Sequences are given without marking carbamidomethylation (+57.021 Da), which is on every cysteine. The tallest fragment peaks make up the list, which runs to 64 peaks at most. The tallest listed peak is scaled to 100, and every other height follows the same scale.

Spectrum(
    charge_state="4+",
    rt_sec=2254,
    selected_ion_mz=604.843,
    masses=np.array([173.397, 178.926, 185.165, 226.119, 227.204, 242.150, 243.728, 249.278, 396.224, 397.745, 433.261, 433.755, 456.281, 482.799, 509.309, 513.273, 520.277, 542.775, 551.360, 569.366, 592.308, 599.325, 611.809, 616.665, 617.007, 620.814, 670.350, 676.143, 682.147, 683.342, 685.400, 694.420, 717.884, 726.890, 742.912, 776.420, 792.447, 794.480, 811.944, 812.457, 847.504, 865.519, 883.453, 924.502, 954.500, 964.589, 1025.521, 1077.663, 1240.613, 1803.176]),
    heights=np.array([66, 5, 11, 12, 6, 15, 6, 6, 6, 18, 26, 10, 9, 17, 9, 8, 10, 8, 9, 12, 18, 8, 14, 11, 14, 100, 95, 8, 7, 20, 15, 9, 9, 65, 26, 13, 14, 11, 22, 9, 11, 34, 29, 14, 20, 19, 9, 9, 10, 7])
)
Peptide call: LQTILPQAVLVGGTAASIYAHHR, 99%
Modified residues: none | Elemental formula: C109H178N32O30 | Theoretical neutral mass: 2415.3387 Da | Matched intensity: 68% | Bond coverage: 14 of 22 | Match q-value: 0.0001 | Taxon: Ferrimicrobium acidiphilum | Observed mass: 2415.343 Da | Order not shown by the fragments: L1-Q2, T3-I4, P6-Q7, G13-T14, S17-I18, A20-R23
Identified fragments:
m/z 620.814: y12 2+
m/z 670.350: y13 2+
m/z 726.890: y14 2+
m/z 865.519: b8
m/z 883.453: y7
m/z 811.944: y16 2+
m/z 954.500: y8
m/z 683.342: y5
m/z 964.589: b9
m/z 592.308: y11 2+
m/z 242.150: b2
m/z 611.809: y12-H2O 2+
m/z 924.502: y18 2+
m/z 776.420: y15 2+
m/z 226.119: int PQ
m/z 569.366: b5
m/z 794.480: b7
m/z 616.665: y18 3+
m/z 847.504: b8-H2O
m/z 520.277: y4
m/z 1240.613: y12
m/z 551.360: b5-H2O
m/z 1077.663: b10
m/z 717.884: y14-H2O 2+
m/z 456.281: b4
m/z 509.309: int PQAVL
m/z 1025.521: y9
m/z 513.273: y9 2+
m/z 396.224: int PQAV

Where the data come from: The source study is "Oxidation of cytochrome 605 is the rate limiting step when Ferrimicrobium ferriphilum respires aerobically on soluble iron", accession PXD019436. Species: Ferrimicrobium acidiphilum DSM 19497. The sample: run type: fraction series; strain: DSM 19497; material: cells; fraction: basic reverse phase fraction 06. The digesting enzyme was trypsin. Peptides were fragmented with HCD and the spectra were recorded on Orbitrap Fusion.